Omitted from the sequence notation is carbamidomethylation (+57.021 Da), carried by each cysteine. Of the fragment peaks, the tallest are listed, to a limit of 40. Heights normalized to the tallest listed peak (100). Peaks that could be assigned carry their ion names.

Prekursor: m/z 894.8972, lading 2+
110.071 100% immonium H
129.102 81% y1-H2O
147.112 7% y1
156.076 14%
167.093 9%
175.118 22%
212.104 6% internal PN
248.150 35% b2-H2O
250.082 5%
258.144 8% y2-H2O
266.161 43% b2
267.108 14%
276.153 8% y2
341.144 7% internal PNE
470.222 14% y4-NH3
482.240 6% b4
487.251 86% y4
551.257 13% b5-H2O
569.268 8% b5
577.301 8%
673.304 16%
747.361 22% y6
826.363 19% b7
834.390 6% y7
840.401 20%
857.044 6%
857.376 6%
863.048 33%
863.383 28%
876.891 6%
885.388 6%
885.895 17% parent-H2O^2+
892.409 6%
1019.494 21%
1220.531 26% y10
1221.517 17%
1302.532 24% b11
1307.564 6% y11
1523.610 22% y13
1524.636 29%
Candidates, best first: {"HKSESPCESPYPNEK": 0.99}
Mods: only the fixed ones | Calculated mass: 1787.7785 Da | Mass error: +0.8 ppm | Intensity explained: 68% | From protein: THO complex subunit 2 (THOC2, Q8NI27) | Organism: Homo sapiens | Observed mass: 1787.780 Da | Order taken from the database: H1-K2, S3-E4, P6-C7, P10-Y11, P12-N13

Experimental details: Source species: Homo sapiens. Experimental condition: run type: fraction series; strain: MHCC97H; material: cells; health: hepatocellular carcinoma; method: Q Exactive, data-dependent LC-MS/MS. MS/MS fragmentation: HCD.